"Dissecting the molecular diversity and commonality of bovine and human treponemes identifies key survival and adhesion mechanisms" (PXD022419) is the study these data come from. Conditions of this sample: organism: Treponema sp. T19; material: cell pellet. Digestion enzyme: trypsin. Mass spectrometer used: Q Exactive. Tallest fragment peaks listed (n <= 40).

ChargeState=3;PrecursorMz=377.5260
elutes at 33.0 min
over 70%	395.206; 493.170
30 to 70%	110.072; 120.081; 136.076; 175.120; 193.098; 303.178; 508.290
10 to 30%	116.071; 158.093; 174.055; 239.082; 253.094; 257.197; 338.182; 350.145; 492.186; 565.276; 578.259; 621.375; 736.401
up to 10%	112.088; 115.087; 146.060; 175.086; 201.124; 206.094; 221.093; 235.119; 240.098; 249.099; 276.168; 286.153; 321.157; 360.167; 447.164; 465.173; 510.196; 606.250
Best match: QEHDLLGYR
Match probability: 99%
Other candidates: none
Theoretical neutral mass: 1129.5516 Da
Error: +4.0 ppm
Intensity explained: 71%
Bond coverage: 6 of 8
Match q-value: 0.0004
Protein: Aspartate ammonia-lyase (HMPREF9195_00168, A0AA87NP35)
Residues: 3-11
Precursor neutral mass: 1129.556 Da
Order not shown by the fragments: Q1-H3
Ions assigned:
y1+ 175.120
y2+ 338.182
y3+ 395.206
y4+ 508.290
y5+ 621.375
y6+ 736.401
b4+ 510.196
y1-NH3+ 158.093
y2-NH3+ 321.157
b2-H2O+ 240.098
b4-H2O+ 492.186
b4-NH3+ 493.170
b5-NH3+ 606.250
internal GY-CO 193.098
internal GY 221.093
internal HD 253.094
Imm-H 110.072
Imm-R-NH3 112.088
Imm-Y 136.076